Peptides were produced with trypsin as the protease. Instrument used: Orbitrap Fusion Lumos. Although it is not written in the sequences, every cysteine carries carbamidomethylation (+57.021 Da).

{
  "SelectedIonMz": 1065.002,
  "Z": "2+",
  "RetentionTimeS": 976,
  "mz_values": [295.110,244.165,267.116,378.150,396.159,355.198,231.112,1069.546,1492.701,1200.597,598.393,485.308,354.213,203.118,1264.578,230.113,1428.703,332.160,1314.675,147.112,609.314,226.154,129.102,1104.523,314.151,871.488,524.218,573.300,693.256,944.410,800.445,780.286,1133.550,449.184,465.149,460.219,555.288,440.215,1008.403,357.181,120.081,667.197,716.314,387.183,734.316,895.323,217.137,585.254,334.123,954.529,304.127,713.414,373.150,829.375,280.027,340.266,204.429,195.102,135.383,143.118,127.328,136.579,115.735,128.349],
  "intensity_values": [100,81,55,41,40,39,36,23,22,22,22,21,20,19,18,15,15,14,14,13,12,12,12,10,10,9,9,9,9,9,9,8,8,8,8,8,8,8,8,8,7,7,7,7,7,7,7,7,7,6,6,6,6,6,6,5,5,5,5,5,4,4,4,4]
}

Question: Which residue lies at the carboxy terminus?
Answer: Lysine, i.e. K.

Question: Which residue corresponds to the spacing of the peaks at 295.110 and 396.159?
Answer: The separation is 101.049, consistent with threonine (T) at residue mass 101.048.

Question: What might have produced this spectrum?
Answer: M[Oxidation]FTAGIDLMDM[Oxidation]ASDILQPK
Assignment confidence: 95%

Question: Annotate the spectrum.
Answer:
  120.081 immonium F
  129.102 y_1-H2O
  147.112 y_1
  226.154 y_2-H2O
  230.113 int. TAG
  231.112 b_2-CH4SO
  244.165 y_2
  267.116 a_2
  295.110 b_2
  332.160 b_3-CH4SO
  354.213 y_3-H2O
  355.198 y_3-NH3
  378.150 b_3-H2O
  396.159 b_3
  449.184 b_4-H2O
  460.219 b_5-CH4SO
  465.149 int. MDM[Oxidation]A
  485.308 y_4
  524.218 b_5
  573.300 b_6-CH4SO
  598.393 y_5
  713.414 y_6
  734.316 b_7-H2O
  800.445 y_7
  871.488 y_8
  954.529 y_9-CH4SO
  1069.546 y_10-CH4SO
  1133.550 y_10
  1200.597 y_11-CH4SO
  1264.578 y_11
  1428.703 y_13-CH4SO
  1492.701 y_13

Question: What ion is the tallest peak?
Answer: The peak at m/z 295.110 comes from b_2, that is, the first 2 residues (MF), charge 1+.

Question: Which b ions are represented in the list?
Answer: b2, b3 and b5.

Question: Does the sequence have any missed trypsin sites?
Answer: None.